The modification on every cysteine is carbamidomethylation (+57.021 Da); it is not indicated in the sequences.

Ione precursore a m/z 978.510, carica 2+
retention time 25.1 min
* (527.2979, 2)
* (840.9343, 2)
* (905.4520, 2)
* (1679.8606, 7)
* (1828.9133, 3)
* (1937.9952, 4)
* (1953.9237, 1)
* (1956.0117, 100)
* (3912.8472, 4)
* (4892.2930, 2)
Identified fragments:
* 1679.86 = y(15)
* 527.30 = b(4)
* 905.45 = b(16)^2
* 1956.01 = precursor
Proposed peptide: YLHITGDTYGRPIHGQK, probability 0.60
Observed mass: 1955.005 Da

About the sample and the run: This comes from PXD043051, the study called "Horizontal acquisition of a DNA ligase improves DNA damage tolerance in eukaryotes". The sample analysed here came from Adineta vaga. Experimental condition: material: whole animal soluble protein extract. Proteolysis: trypsin. Instrument used: timsTOF Pro.